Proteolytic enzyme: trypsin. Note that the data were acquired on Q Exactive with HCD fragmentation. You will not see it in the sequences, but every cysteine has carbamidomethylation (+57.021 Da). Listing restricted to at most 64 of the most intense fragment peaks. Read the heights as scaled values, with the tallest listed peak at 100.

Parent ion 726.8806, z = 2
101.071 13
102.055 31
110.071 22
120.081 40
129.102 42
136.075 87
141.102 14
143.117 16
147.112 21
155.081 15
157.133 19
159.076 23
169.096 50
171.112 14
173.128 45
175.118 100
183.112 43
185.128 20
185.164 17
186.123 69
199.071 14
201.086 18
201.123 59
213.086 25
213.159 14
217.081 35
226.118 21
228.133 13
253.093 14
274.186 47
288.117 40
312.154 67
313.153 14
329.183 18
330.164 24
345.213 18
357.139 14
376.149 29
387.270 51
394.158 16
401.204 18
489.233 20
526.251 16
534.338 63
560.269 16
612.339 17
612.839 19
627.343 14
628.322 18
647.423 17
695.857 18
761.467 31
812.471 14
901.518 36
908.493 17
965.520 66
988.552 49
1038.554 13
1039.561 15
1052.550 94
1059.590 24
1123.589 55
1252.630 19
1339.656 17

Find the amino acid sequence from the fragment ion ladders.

Charge 2+ and m/z 726.8806 put the neutral mass of the precursor at 1451.747 Da.

We read the y series from the C-terminus, starting from water plus a proton (19.018):
y1 175.118: +156.100 = R
y2 274.186: +99.068 = V
y3 387.270: +113.084 = L/I
y4 534.338: +147.068 = F
y5 647.423: +113.085 = L/I
y6 761.467: +114.044 = N
y7 908.493: +147.026 = M(+15.99)
y8 965.520: +57.027 = G
y9 1052.550: +87.030 = S
y10 1123.589: +71.039 = A
y11 1252.630: +129.041 = E
y12 1339.656: +87.026 = S
From the final y ion to the full peptide (MH+): 113.10 = L/I

b ladder, read from the N-terminal end, beginning with a proton (1.007):
b2 201.123: +200.116 = perhaps L/I + S, or T + V (order unknown)
b3 330.164: +129.041 = E
b4 401.204: +71.040 = A

This spectrum was matched to ISEASGM[Oxidation]NLFLVR, which has a computed mass of 1451.744 Da. The mass differences alone cannot distinguish L from I.

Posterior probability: 0.99
Assigned peaks:
mz,ion
102.055,imm. E
120.081,imm. F
159.076,internal AS
173.128,a2
175.118,y1
183.112,b2-H2O
185.164,internal LV-CO
199.071,internal SE-H2O
201.086,internal EA
201.123,b2
213.159,internal LV
217.081,internal SE
228.133,internal NL
274.186,y2
288.117,internal SEA
312.154,b3-H2O
330.164,b3
387.270,y3
401.204,b4
534.338,y4
647.423,y5
761.467,y6
901.518,y8-CH4SO
908.493,y7
965.520,y8
988.552,y9-CH4SO
1052.550,y9
1059.590,y10-CH4SO
1123.589,y10
1252.630,y11
1339.656,y12